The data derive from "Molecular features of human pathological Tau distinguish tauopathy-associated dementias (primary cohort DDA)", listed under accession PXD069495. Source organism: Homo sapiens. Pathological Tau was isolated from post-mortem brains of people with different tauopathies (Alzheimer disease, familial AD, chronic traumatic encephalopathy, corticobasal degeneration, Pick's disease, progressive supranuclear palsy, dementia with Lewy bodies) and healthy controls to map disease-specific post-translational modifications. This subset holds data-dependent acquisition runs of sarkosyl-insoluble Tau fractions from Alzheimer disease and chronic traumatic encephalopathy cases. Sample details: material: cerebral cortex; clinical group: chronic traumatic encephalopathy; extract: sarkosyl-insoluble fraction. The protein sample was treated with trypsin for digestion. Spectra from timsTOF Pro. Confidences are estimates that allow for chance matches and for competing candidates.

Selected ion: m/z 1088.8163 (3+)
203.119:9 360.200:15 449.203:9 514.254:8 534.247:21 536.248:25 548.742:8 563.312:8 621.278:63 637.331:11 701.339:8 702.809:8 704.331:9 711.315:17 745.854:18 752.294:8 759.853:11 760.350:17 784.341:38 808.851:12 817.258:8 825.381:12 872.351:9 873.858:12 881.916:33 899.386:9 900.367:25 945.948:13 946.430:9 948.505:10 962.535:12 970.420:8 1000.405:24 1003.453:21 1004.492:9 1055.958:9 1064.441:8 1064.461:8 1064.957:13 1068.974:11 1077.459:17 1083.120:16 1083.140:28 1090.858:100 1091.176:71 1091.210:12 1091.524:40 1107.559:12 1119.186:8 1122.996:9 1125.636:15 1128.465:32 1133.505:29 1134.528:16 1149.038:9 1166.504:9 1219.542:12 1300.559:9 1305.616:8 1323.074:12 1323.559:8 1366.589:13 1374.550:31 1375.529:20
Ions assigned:
ion	m/z
y(3)	360.200
y(4)	534.247
y(5)	621.278
y(6)	784.341
y(8)	1000.405
y(9)	1128.465
y(11)	1374.550
y(14)++	873.858
b(10)++	536.248
b(14)++	759.853
b(15)++	825.381
b(16)++	881.916
b(17)++	945.948
b(18)++	1003.453
b(19)++	1068.974
parent-NH3+++	1083.140
GDLY internal	449.203
b(14)++ iso1	760.350
Best match: VSQGHNGDLYFSNVMLQDMQTDYSC(pam)NAR
Certainty: 0.90
Other candidates: n/a
Modifications: propionamide on C25
Elemental formula: C136H206N40O48S3
Monoisotopic mass: 3263.4070 Da
Precursor mass error: +6.1 ppm
Share of listed intensity explained: 37%
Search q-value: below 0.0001
Source protein: Neurofascin (NFASC, O94856)
Position in protein: 189-216
Measured neutral mass: 3263.427 Da
Stretches of unproven order: V1-Y10, F11-V14, T21-D22, N26-R28